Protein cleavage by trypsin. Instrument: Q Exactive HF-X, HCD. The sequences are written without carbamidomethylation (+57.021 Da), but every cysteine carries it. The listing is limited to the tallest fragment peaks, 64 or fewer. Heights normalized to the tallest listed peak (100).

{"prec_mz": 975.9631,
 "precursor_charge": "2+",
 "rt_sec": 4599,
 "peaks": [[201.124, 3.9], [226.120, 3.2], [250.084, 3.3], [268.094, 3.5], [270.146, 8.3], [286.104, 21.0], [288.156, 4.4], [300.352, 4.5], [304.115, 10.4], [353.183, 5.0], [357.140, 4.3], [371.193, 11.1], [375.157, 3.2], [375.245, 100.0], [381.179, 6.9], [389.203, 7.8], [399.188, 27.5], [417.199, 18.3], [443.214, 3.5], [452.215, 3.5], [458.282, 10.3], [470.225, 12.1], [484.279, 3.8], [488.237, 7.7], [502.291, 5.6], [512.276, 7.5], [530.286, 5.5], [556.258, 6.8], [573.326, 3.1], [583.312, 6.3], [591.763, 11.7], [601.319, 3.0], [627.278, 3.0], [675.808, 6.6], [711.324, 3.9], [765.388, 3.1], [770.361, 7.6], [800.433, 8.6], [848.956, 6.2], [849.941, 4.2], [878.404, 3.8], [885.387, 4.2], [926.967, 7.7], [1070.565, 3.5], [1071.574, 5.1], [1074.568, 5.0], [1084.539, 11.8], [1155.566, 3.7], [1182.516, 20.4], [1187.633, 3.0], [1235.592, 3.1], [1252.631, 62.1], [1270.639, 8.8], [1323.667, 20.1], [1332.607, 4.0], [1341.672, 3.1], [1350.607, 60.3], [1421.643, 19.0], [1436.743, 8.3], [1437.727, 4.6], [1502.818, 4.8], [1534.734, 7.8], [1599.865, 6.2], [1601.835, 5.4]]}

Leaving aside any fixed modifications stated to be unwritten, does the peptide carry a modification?
Yes, the peptide bears phosphorylation on T15 and a heavy SILAC label on R18.

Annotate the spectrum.
int SI	201.124
int SSI-H2O	270.146
b3-H2O	286.104
int SSI	288.156
b3	304.115
y3	375.245
a4	389.203
b4-H2O	399.188
b4	417.199
y4-H3PO4	458.282
a5	502.291
b5-H2O	512.276
b5	530.286
y4	556.258
a6	573.326
b6-H2O	583.312
y10++	591.763
b6	601.319
y11++	627.278
y12++	675.808
y13++	711.324
y6	770.361
y7	885.387
precursor-H3PO4++	926.967
y10-H3PO4	1084.539
y11-H3PO4	1155.566
y10	1182.516
y12-H3PO4	1252.631
y13-H3PO4	1323.667
y12-H2O	1332.607
y12	1350.607
y13	1421.643
y14-H3PO4	1436.743
y14	1534.734

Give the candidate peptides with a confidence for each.
ESSIIAPAPAEDVDT(+79.97)PPR(+6.02) - confident

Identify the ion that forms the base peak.
m/z 375.245 represents y3, namely the last 3 residues (PPR), charge 1+.

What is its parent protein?
Histone-lysine N-methyltransferase EZH2 (EZH2, Q15910), residues 473 to 490.

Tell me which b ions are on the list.
b3, b4, b5 and b6.